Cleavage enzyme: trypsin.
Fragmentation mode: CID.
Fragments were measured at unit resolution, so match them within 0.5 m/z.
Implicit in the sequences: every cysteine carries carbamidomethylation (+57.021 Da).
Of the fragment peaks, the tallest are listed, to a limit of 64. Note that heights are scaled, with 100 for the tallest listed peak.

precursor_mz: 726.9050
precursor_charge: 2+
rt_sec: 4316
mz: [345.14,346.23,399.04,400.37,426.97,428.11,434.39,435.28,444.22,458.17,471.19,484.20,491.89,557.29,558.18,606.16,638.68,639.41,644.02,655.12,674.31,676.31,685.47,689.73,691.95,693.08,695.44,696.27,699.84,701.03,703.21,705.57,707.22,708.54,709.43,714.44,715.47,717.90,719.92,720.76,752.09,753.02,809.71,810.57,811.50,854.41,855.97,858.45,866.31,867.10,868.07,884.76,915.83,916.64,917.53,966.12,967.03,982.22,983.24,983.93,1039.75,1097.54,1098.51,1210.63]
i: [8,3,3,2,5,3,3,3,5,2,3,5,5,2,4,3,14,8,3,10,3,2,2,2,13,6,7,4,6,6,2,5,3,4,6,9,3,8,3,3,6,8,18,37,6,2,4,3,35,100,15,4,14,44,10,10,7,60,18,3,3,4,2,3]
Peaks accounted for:
- 982.22: y9
- 809.71: b7
- 983.24: y9 M+1
- 717.90: precursor-H2O++
- 444.22: y4
- 1097.54: y10
- 471.19: b4
- 1210.63: y11
- 1098.51: y10 M+1
Sequence: IELDPQLEALVGR 0.60; alternatively LELDPQLEALVGR 0.30
I/L variants: identical fragment masses.
Precursor neutral mass: 1451.795 Da